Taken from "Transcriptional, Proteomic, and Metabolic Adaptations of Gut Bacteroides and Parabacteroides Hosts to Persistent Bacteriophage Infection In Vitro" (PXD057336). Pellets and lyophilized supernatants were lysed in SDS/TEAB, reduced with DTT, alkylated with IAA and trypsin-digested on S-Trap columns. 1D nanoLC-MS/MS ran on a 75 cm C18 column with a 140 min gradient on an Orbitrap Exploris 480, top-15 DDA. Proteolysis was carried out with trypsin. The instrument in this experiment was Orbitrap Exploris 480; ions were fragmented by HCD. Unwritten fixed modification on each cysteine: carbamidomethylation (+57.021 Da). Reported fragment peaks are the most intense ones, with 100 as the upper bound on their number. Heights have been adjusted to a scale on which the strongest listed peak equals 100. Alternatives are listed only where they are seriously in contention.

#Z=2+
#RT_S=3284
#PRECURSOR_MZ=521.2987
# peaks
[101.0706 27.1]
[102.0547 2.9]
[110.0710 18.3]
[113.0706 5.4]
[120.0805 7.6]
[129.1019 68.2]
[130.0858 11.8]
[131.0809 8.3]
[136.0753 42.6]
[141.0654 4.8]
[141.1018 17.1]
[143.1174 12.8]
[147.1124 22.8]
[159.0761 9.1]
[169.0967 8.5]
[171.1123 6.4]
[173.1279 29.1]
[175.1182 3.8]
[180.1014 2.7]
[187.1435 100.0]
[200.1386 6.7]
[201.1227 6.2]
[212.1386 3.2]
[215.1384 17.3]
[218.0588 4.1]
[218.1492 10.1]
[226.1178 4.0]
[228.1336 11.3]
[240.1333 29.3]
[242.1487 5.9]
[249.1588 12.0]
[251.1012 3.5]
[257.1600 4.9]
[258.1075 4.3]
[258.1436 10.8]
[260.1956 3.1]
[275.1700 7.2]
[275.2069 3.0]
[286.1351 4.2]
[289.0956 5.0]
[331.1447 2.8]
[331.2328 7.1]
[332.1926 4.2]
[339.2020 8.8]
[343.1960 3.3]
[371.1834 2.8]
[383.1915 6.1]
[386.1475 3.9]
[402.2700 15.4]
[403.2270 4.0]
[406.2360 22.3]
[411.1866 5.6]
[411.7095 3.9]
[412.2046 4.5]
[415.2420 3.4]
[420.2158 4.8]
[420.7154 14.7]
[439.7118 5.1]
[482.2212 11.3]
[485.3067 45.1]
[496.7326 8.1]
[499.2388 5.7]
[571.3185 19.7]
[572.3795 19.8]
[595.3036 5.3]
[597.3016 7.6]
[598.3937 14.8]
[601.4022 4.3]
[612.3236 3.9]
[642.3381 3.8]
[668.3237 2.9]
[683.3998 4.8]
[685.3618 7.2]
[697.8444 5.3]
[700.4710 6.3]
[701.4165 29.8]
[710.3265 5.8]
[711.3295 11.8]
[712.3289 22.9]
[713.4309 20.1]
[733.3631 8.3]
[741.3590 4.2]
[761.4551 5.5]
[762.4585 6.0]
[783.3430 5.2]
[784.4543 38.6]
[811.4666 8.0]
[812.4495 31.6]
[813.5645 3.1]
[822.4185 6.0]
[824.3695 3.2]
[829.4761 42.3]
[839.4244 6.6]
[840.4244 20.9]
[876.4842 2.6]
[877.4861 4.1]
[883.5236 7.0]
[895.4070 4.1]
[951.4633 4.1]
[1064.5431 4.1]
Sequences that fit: {"GTVADIPLQK": "99%"}
Theoretical neutral mass: 1040.5866 Da | Intensity explained: 26% | Backbone bonds with an ion: 6 of 9 | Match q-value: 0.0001
Fragment assignments: [(101.07, "imm(Q)"), (129.10, "y1-H2O"), (130.09, "y1-NH3"), (131.08, "a2"), (141.07, "b2-H2O"), (147.11, "y1"), (159.08, "b2"), (240.13, "b3-H2O"), (257.16, "y2-H2O"), (258.14, "b3"), (275.17, "y2"), (485.31, "y4"), (598.39, "y5"), (784.45, "y7"), (883.52, "y8")]